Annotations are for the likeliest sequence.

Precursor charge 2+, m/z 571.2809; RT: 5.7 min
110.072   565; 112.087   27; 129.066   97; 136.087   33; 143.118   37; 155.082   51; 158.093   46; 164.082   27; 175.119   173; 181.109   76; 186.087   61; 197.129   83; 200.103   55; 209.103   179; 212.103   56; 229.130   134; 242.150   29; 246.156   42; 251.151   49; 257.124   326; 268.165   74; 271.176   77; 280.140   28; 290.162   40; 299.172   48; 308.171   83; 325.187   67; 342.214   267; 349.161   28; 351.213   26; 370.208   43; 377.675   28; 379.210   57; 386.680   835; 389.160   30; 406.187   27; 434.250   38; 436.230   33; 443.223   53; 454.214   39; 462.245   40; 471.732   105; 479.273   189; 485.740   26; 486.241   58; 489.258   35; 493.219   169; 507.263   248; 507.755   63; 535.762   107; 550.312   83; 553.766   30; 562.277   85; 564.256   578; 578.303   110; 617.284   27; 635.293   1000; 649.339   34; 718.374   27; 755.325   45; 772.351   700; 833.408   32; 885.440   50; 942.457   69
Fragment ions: 175.119 = y1; 246.156 = y2; 406.187 = y3; 493.219 = y4; 564.256 = y5; 635.293 = y6; 772.351 = y7; 386.680 = y7^2; 885.440 = y8; 443.223 = y8^2; 942.457 = y9; 471.732 = y9^2; 535.762 = y11^2; 129.066 = b2; 200.103 = b3; 257.124 = b4; 370.208 = b5; 507.263 = b6; 578.303 = b7; 649.339 = b8; 158.093 = y1-NH3; 229.130 = y2-NH3; 389.160 = y3-NH3; 617.284 = y6-H2O; 755.325 = y7-NH3; 377.675 = y7-H2O^2; 489.258 = b6-H2O; 342.214 = a5; 479.273 = a6; 550.312 = a7; 562.277 = prec-H2O^2; 181.109 = int. HA-CO; 186.087 = int. GAG; 209.103 = int. HA; 242.150 = int. AGL; 251.151 = int. LH; 280.140 = int. HAA; 299.172 = int. GAGL; 308.171 = int. GLH; 379.210 = int. AGLH; 110.072 = imm. H; 112.087 = imm. R-NH3
Best match: AGAGLHAASC[Carbamidomethyl]AR, probability 99%
PTMs: carbamidomethylation on C10
Formula: C45H76N18O15S
Calculated mass: 1140.5458 Da
Error: +1.2 ppm
Intensity explained: 88%
From protein: Dynein light chain 9 (CHLRE_10g428850v5, Q2VIY5)

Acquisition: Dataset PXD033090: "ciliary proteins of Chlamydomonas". Sample organism: Chlamydomonas reinhardtii. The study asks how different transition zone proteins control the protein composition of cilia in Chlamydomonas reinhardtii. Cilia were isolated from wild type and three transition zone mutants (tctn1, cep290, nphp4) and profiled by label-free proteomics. Cilia isolated by pH shock deciliation and sucrose gradient; RIPA lysis, acetone precipitation, reduction/alkylation, trypsin digestion in SDC; nano-LC C18 (EASY-nLC1200) on Q Exactive HF-X, DDA top 20 HCD; label-free quantification. The sample: strain: 21gr (CC-1690, mt+); genotype: wild type; material: cilia. Proteins were proteolysed with trypsin. Peptides were fragmented with HCD.